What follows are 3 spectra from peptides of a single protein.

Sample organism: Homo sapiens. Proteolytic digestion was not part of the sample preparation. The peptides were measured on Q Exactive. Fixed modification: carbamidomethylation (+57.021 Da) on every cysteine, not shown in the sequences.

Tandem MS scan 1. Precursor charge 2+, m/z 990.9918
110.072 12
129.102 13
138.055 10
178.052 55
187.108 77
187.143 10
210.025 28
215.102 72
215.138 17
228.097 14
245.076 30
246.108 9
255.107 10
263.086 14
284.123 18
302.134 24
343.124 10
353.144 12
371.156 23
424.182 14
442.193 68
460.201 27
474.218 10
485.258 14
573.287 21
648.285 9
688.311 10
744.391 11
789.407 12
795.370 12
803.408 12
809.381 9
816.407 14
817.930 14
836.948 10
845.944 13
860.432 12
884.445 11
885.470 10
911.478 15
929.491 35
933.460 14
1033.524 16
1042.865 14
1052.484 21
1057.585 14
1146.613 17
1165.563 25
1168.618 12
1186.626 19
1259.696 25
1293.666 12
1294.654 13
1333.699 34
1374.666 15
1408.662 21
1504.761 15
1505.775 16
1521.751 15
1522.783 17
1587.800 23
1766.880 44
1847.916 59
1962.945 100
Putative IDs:
1. DVSSALDKLKEFGNTLED, 0.99
Ion assignments:
y2+ 263.09
y6+ 648.29
y9+ 1052.48
y10+ 1165.56
y11+ 1293.67
y16+ 1766.88
b2+ 215.10
b3+ 302.13
b5+ 460.20
b6+ 573.29
b7+ 688.31
b8+ 816.41
b9+ 929.49
b10+ 1057.59
b11+ 1186.63
b12+ 1333.70
b14+ 1504.76
b15++ 803.41
b17+ 1847.92
y2-H2O+ 245.08
b3-H2O+ 284.12
b4-H2O+ 371.16
b5-H2O+ 442.19
b9-H2O+ 911.48
b11-H2O+ 1168.62
b15-H2O+ 1587.80
a2+ 187.11
internal-TL-CO 187.14
internal-TL 215.14
internal-SSA-H2O 228.10
internal-SSA 246.11
b14+ isotope 1505.78

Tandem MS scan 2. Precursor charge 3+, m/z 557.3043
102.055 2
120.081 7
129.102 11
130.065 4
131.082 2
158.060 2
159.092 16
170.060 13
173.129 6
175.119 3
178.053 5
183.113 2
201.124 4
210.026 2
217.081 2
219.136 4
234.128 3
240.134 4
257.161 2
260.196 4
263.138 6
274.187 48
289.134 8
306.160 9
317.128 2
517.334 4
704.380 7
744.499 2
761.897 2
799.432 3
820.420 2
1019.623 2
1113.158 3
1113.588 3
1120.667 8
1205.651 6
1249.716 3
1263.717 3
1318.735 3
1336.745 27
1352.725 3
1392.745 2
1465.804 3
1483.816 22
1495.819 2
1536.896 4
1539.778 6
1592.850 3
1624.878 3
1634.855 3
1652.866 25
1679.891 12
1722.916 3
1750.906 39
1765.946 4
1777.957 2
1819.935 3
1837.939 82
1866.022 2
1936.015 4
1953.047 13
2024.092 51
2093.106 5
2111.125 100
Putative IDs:
1. WFSETFQKVKEKL, 0.99
Ion assignments:
y2+ 260.20
y4+ 517.33
y6+ 744.50
y8+ 1019.62
y9+ 1120.67
y10+ 1249.72
y11+ 1336.75
y12+ 1483.82
y11-H2O+ 1318.74
y12-H2O+ 1465.80
a2+ 306.16
immonium E 102.06
immonium F 120.08
immonium W 159.09

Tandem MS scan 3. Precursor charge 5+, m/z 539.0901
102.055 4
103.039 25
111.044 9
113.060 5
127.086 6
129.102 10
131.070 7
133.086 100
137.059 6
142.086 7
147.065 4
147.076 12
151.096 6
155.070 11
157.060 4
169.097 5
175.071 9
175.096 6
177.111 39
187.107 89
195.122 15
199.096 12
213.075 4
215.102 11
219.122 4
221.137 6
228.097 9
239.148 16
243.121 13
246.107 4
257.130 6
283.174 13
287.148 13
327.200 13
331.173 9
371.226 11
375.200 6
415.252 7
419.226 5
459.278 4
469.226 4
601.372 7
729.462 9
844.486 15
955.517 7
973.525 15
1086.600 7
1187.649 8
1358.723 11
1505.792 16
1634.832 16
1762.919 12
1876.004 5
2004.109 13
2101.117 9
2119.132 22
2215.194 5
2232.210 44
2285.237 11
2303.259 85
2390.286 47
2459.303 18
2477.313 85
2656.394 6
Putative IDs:
1. DVSSALDKLKEFGNTLEDKARELI, 0.99
Ion assignments:
y5+ 601.37
y6+ 729.46
y7+ 844.49
y8+ 973.53
y9+ 1086.60
y10+ 1187.65
y12+ 1358.72
y13+ 1505.79
y14+ 1634.83
y15+ 1762.92
y16+ 1876.00
y17+ 2004.11
y18+ 2119.13
y19+ 2232.21
y20+ 2303.26
y21+ 2390.29
y22+ 2477.31
b2+ 215.10
y8-H2O+ 955.52
y18-H2O+ 2101.12
y19-NH3+ 2215.19
y20-H2O+ 2285.24
y22-H2O+ 2459.30
a2+ 187.11
internal-SS-CO 147.08
internal-SS-H2O 157.06
internal-SS 175.07
internal-SSA-H2O 228.10
internal-SSA 246.11
internal-LKE 371.23
immonium E 102.06

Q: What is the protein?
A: Apolipoprotein C-I (APOC1, P02654).

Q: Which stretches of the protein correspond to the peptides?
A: DVSSALDKLKEFGNTLED (29-46), DVSSALDKLKEFGNTLEDKARELI (29-52), WFSETFQKVKEKL (67-79).

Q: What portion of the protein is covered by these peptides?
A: 45% (37 of 83 residues).